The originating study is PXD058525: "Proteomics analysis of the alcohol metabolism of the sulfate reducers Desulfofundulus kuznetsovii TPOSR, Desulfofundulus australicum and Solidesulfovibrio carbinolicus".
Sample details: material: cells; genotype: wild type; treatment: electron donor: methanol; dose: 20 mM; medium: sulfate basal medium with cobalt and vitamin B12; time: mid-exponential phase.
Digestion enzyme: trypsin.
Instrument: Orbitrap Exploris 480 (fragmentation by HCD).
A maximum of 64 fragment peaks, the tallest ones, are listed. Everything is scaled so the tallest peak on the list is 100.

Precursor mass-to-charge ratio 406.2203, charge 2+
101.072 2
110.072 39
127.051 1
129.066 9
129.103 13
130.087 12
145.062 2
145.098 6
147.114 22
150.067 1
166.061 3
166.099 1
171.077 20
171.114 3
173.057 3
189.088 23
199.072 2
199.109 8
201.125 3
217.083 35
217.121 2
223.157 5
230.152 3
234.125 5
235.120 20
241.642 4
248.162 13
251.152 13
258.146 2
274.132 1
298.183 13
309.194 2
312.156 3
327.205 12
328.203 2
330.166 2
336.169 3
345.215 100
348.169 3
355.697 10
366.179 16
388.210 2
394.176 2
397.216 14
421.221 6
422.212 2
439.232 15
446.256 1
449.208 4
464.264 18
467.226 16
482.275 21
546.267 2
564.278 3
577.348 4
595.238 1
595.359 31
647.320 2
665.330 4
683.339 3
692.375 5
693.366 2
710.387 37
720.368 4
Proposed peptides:
#1 TDLHPTK (confidence 0.99)
Mods: none | Chemical formula: C35H58N10O12 | Monoisotopic mass: 810.4236 Da | Precursor mass error: +3.1 ppm | Explained intensity: 86% | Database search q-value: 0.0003 | Source protein: Malate dehydrogenase (C3Y92_04735, A0A4P6HIF0) | Residues: 230-236 | Observed mass: 810.426 Da | Order taken from the database: none
Identified fragments: 345.22 [y3]; 110.07 [Imm-H]; 710.39 [y6]; 217.08 [b2]; 595.36 [y5]; 189.09 [a2]; 147.11 [y1]; 482.28 [y4]; 235.12 [int. HP]; 464.26 [y4-H2O]; 366.18 [int. DLH]; 467.23 [b4]; 439.23 [a4]; 397.22 [p-H2O++]; 298.18 [y5++]; 248.16 [y2]; 251.15 [int. LH]; 129.10 [y1-H2O]; 327.21 [y3-H2O]; 130.09 [y1-NH3]; 355.70 [y6++]; 199.11 [int. PT]; 692.38 [y6-H2O]; 223.16 [int. LH-CO]; 665.33 [b6]; 577.35 [y5-H2O]; 241.64 [y4++]; 230.15 [y2-H2O]; 312.16 [b3-H2O]; 564.28 [b5]; 171.11 [int. PT-CO]; 336.17 [int. HPT]; 647.32 [b6-H2O]; 693.37 [y6-NH3]; 199.07 [b2-H2O]; 546.27 [b5-H2O]; 330.17 [b3]